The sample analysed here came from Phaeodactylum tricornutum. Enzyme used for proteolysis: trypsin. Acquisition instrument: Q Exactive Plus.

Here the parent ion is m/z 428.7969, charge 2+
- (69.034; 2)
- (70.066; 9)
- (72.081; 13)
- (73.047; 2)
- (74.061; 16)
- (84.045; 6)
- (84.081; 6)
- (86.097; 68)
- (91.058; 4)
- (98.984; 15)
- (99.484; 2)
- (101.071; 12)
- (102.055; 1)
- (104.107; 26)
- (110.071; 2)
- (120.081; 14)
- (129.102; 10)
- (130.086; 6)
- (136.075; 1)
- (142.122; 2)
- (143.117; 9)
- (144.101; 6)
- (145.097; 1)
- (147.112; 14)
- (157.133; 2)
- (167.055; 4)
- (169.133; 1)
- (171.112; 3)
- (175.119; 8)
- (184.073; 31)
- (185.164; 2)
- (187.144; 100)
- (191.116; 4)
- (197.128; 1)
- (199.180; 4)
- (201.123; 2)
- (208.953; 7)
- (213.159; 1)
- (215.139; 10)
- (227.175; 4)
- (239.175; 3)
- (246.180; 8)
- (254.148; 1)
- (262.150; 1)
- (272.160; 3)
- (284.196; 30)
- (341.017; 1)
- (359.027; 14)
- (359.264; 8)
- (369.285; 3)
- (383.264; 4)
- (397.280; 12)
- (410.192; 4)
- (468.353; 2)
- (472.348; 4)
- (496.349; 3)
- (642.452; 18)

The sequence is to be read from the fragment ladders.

Neutral mass 855.579 Da (precursor m/z 428.7969, 2+).

The y ions, taken from the C-terminus, build up from water plus a proton (19.018):
y1 147.112: +128.094 = K
y2 246.180: +99.068 = V
y3 359.264: +113.084 = L/I
y4 472.348: +113.084 = L/I
y6 642.452: +170.104 = a gap, perhaps A + V, or G + L/I
Subtracting the last y ion from MH+: 214.13 = a gap, perhaps L/I + T

b-ion series, N-terminus onward, starting at 1.007 (a proton):
b2 215.139: +214.132 = a gap, perhaps L/I + T
b3 272.160: +57.021 = G

Given the precursor mass, the b ion at 272.160 and the y ion at 472.348 break bonds that are 113.09 apart: L/I

Reading, N- to C-terminus: [gap 214.132]GLLLVK (unresolved stretches are given as masses). I and L are not distinguished.

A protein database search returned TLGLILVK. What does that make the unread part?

The gap of 214.132 is TL, calculated 214.132.
The peptide's calculated mass is 855.579 Da.

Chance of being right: 99%
Assigned peaks:
187.144 a(2)
86.097 imm. L/I
284.196 internal LGL
642.452 y(6)
74.061 a(1)
147.112 y(1)
72.081 imm. V
397.280 internal LGLI
129.102 y(1)-H2O
215.139 b(2)
143.117 internal LG-CO
359.264 y(3)
246.180 y(2)
130.086 y(1)-NH3
84.081 imm. K-NH3
199.180 internal LI-CO
227.175 internal LI
472.348 y(4)
171.112 internal LG
272.160 b(3)
185.164 internal LV-CO
197.128 b(2)-H2O
213.159 internal LV
254.148 b(3)-H2O